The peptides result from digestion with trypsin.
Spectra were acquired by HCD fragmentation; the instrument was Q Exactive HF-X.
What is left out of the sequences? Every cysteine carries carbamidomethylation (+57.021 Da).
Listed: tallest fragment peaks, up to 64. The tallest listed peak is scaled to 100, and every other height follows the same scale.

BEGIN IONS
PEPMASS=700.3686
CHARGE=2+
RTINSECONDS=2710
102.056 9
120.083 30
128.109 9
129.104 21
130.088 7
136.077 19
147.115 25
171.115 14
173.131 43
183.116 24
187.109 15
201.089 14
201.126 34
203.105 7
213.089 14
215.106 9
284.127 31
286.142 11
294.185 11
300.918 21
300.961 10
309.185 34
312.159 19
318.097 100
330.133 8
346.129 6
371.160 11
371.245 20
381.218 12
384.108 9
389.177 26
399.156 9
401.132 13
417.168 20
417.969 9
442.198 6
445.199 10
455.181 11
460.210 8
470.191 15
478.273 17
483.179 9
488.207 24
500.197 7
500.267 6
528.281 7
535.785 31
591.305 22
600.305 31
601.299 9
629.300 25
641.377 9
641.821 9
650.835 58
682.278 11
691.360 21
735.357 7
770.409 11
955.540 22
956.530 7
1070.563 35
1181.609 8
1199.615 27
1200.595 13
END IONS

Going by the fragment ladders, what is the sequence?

Taking the precursor at m/z 700.3686 with its charge of 2+, we get a neutral mass of 1398.723 Da.

The y series goes from the C-terminus, and its starting value is water plus a proton (19.018):
y1 147.115: +128.097 = K
y2 294.185: +147.070 = F
y3 381.218: +87.033 = S
y4 528.281: +147.063 = F
y5 641.377: +113.096 = L/I
y6 770.409: +129.032 = E
y8 955.540: +185.131 = a gap (could be G + K, in either order)
y9 1070.563: +115.023 = tentatively D
y10 1199.615: +129.052 = E
What remains between the final y ion and the whole peptide (MH+)? 200.11 = a gap (could be L/I + S, or T + V, in either order)

The b-ion series, read from the N-terminus, with a start of 1.007 (one proton):
b2 201.126: +200.119 = a gap (could be L/I + S, or T + V, in either order)
b4 445.199: +244.073 = a gap (could be D + E, or M(+15.99) + P, in either order)

That gives <200.119>E<115.023><185.131>ELFSFK; these steps do not settle the rest. Read L as L or I.

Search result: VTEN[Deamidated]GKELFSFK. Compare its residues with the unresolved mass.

VT weighs 200.116, for the gap of 200.119.
N[Deamidated] weighs 115.027, for the gap of 115.023.
GK weighs 185.116, for the gap of 185.131.
Total: 1398.703 Da calculated, 1398.723 Da from the precursor.

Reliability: 0.99
Matched peaks:
y1 147.115
y2 294.185
y3 381.218
y4 528.281
y5 641.377
y6 770.409
y8 955.540
y8^2 478.273
y9 1070.563
y9^2 535.785
y10 1199.615
y10^2 600.305
y11^2 650.835
b2 201.126
b4 445.199
y1-H2O 129.104
y1-NH3 130.088
y10-H2O 1181.609
y10-H2O^2 591.305
y11-H2O^2 641.821
b2-H2O 183.116
b3-H2O 312.159
a2 173.131
precursor-H2O^2 691.360
int TEN[Deamidated] 346.129
E immonium 102.056
F immonium 120.083